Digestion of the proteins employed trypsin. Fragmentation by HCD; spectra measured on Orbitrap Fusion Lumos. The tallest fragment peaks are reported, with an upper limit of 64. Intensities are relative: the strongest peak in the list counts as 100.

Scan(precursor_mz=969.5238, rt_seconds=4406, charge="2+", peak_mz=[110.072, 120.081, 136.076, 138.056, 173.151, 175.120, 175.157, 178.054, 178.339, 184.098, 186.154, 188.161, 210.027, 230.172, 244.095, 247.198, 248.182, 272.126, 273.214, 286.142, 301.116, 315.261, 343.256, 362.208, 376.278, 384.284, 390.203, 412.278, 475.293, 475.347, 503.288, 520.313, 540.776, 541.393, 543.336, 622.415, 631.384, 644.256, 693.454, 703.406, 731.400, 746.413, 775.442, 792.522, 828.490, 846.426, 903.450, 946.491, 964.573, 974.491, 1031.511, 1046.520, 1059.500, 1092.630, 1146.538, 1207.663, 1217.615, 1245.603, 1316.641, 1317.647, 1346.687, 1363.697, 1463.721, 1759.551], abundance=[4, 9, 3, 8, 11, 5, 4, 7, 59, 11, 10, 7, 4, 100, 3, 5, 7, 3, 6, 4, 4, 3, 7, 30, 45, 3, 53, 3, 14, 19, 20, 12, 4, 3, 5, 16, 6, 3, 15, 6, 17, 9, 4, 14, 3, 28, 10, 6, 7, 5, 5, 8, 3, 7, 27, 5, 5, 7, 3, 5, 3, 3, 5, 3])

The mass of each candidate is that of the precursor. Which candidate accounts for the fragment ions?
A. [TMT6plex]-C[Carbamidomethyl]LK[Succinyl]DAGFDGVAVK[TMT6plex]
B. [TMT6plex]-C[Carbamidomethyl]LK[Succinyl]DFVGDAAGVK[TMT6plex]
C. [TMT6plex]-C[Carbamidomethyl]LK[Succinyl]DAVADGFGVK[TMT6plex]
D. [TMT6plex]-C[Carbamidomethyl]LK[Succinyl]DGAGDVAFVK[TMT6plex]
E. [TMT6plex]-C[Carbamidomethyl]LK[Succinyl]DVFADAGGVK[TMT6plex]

Candidate D: [TMT6plex]-C[Carbamidomethyl]LK[Succinyl]DGAGDVAFVK[TMT6plex]. The matched b and y ions number 11 for A, 9 for B, 9 for C, 19 for D and 10 for E.

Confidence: 90%
Annotation: 120.08: imm(F), 230.17: tag ion, 244.10: internal-DGA, 272.13: internal-GDV, 286.14: internal-DVA, 301.12: internal-DGAG, 362.21: a1, 376.28: y1, 390.20: b1, 475.29: a2, 475.35: y2, 503.29: b2, 622.42: y3, 693.45: y4, 703.41: a3, 731.40: b3, 792.52: y5, 846.43: b4, 903.45: b5, 946.49: a6, 964.57: y7, 974.49: b6, 1031.51: b7, 1092.63: y9, 1146.54: b8, 1207.66: y10, 1217.62: a9, 1245.60: b9, 1316.64: b10, 1317.65: b10 isotope, 1463.72: b11